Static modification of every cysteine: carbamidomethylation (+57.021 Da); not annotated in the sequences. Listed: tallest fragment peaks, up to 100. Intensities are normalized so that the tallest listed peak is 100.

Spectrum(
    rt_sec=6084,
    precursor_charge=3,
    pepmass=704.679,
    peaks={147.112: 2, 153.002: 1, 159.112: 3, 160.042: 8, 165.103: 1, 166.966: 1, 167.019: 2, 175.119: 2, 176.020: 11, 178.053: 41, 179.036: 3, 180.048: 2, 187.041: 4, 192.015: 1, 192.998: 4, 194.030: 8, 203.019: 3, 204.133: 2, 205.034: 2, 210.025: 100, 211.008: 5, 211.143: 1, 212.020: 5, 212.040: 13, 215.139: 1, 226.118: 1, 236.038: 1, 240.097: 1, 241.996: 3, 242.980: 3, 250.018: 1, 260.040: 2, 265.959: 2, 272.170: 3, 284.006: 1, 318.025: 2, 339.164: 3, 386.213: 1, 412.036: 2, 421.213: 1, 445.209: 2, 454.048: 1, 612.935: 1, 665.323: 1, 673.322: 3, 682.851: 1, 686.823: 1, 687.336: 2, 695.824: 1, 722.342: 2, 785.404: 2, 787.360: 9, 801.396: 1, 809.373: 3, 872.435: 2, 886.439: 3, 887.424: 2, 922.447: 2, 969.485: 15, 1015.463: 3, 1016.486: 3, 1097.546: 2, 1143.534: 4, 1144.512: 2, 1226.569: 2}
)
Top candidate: RSNSLDNVEQPSNWVNPR - 99%
Elemental formula: C88H138N30O31 | Bonds covered: 11 of 17 | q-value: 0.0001 | Measured neutral mass: 2111.015 Da
Peak assignments: y8 969.485 | b7 787.360 | b10 1143.534 | b6 673.322 | y2 272.170 | b9 1015.463 | b8 886.439 | y6 785.404 | y1 175.119 | y7 872.435 | y9 1097.546 | b4 445.209 | y10 1226.569 | y3 386.213

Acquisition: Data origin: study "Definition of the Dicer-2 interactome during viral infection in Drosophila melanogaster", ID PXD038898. Organism of origin: Drosophila melanogaster. Recorded for this sample: material: whole adult flies; extract: anti-GFP immunoprecipitate. The peptides come from proteins digested with trypsin. MS instrument: Q Exactive.